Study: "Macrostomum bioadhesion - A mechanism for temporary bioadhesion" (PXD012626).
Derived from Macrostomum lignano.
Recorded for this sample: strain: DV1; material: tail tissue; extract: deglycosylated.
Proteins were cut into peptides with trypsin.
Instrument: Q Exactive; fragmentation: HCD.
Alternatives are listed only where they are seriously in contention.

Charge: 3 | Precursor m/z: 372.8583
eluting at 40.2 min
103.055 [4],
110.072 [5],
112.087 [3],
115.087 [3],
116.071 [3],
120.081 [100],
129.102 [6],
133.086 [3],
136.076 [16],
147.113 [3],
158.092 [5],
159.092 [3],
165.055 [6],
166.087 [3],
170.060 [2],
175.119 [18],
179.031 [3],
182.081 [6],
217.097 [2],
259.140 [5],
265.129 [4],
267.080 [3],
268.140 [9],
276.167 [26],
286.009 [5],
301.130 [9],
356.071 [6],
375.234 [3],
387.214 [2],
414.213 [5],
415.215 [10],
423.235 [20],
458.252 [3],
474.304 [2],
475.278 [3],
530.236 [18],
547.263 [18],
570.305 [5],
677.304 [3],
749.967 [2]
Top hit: QRFDFFTR, probability 99%
Monoisotopic mass: 1115.5512 Da; Precursor mass error: +1.6 ppm; Bonds covered: 4 of 7; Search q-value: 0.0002; Neutral mass: 1115.553 Da; Order taken from the database: Q1-D4
Interpreted peaks:
immonium F 120.081
y2 276.167
y3 423.235
b4-NH3 530.236
b4 547.263
y1 175.119
b2-NH3 268.140
y2-NH3 259.140
y4 570.305
y1-NH3 158.092
b4-H2O^2 265.129
b5-NH3 677.304
immonium R-NH3 112.087